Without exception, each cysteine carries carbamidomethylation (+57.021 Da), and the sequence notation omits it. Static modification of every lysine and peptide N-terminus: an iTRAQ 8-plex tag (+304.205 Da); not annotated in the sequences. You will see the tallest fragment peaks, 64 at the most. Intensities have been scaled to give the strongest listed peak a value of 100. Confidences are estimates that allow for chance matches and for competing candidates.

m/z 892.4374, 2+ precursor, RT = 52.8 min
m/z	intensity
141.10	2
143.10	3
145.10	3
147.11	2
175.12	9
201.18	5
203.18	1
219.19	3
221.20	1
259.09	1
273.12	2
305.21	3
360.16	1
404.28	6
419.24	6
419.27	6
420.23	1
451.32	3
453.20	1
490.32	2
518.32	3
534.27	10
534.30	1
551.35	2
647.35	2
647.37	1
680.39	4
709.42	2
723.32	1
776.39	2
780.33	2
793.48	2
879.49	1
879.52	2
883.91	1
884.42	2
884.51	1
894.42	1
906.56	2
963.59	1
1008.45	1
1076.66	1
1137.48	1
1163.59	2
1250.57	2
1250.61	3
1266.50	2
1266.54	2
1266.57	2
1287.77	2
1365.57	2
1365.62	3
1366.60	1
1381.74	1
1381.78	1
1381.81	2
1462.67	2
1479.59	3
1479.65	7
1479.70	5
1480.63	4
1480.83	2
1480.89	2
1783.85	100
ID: NVEEDIMDMIDR [0.99]
PTMs: only the fixed ones; Chemical formula: C66[13C]7H122N19[15N]O27S2; Calculated monoisotopic mass: 1782.8435 Da; Precursor error: +9.4 ppm; Share of listed intensity explained: 55%; Cleavages seen: 7 of 11; Observed mass: 1782.860 Da
Marked peaks: y1 (175.12) | y2-NH3 (273.12) | whole tag (305.21) | a2 (490.32) | b2 (518.32) | y4 (534.27) | b3 (647.37) | y6 (780.33) | parent-NH3²⁺ (883.91) | y8 (1008.45) | y9 (1137.48) | b8 (1250.57) | y10 (1266.54) | y11 (1365.62) | parent (1783.85)
Likely co-fragmented peptide: VFEILGIEEK (2+, m/z 893.04): y1 (451.32) | b2 (551.35) | b3 (680.39) | b4 (793.48) | b5 (906.56) | y9 (1381.78)

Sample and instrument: The sample analysed here came from Arachis hypogaea. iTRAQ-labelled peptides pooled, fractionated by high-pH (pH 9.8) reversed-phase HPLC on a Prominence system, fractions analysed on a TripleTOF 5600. Experimental condition: run type: fraction series; material: shell; extract: high-pH reversed-phase peptide fraction; itraq channels: mixed treatment conditions. Enzyme: trypsin. Acquisition instrument: TripleTOF 5600.